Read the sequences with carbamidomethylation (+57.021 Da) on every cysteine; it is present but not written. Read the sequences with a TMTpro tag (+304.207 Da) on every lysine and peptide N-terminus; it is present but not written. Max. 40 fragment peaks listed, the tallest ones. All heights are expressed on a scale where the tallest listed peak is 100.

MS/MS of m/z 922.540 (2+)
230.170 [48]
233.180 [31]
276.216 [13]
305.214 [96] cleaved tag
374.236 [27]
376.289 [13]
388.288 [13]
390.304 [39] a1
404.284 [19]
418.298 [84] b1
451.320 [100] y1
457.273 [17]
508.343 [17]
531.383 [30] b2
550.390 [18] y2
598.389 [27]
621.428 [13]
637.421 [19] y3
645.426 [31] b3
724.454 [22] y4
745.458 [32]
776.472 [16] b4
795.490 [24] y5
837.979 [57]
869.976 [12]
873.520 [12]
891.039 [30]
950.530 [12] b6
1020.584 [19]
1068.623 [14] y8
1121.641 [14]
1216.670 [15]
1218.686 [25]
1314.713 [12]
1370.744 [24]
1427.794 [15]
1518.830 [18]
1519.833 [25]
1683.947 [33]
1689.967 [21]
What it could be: {"IINMSSVASSVK": 0.99}
Formula: C68[13C]14H144N16[15N]4O24S | Matched intensity: 46% | Bond coverage: 10 of 11 | Peptide ends: one end was not made by the enzyme

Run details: The sample derives from Homo sapiens. The sample: material: cells; health: childhood B cell precursor acute lymphoblastic leukemia; extract: soluble protein after heat treatment; fraction: 56. Proteins were subjected to digestion with trypsin. Fragmentation was carried out by HCD, with Q Exactive HF as the instrument.